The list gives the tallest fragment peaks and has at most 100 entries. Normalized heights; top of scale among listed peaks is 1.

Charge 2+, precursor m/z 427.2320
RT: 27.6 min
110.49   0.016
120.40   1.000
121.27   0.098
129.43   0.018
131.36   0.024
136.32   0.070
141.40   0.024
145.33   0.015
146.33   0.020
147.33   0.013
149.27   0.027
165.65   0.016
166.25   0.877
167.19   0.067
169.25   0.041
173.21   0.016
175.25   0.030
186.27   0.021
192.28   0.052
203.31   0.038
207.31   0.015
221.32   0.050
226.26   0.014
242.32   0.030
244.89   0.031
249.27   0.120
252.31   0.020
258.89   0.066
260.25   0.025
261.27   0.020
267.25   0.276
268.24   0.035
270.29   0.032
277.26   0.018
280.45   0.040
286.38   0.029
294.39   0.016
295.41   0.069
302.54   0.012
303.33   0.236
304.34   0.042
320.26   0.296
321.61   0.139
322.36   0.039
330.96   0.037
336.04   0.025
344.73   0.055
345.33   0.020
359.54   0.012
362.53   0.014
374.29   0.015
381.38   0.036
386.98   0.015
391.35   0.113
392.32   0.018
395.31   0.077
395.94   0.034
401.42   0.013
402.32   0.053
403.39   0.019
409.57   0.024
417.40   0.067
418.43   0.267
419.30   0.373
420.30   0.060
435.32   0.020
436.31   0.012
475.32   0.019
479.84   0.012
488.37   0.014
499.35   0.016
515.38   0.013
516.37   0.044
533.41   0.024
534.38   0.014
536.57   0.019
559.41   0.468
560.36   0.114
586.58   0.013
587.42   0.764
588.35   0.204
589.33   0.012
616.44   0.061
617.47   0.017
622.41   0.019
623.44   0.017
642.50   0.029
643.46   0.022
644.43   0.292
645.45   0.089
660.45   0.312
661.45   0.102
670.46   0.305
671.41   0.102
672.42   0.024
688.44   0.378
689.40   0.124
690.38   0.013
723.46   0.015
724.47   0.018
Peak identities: 166.25 y1, 587.42 b5, 688.44 b6, 419.30 b3, 670.46 b6-18, 320.26 b2, 267.25 y2, 418.43 precursor-18^2, 303.33 b2-17, 588.35 b5 13C, 689.40 b6 13C, 249.27 y2-18, 391.35 a3, 420.30 b3 13C, 402.32 b3-17, 435.32 y4, 403.39 b3-17 13C
Putative IDs:
#1 YRVPATF | very strong
Modified residues: none
Elemental formula: C41H60N10O10
Theoretical neutral mass: 852.4494 Da
Backbone bonds with an ion: 4 of 6
Source protein: cellulase (Ccel_0286, B8I593)
Protein's organism: Ruminiclostridium cellulolyticum
Measured neutral mass: 852.449 Da
Residues whose order the peaks leave open: Y1-R2, P4-A5

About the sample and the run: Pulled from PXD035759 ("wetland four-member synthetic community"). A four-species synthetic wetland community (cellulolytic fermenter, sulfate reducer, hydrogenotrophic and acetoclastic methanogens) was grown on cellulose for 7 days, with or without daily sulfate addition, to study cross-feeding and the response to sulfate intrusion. Conditions of this sample: organism: Ruminiclostridium cellulolyticum + Desulfovibrio vulgaris + Methanospirillum hungatei + Methanosaeta concilii; strain: H10 + Hildenborough + JF-1 + GP6; material: cells (quad-culture cell pellet); medium: modified VM medium with 10 g/L cellulose. Digestion enzyme: trypsin. Instrument = LTQ Orbitrap Elite; fragmentation = HCD. Fragment tolerance: 0.5 m/z.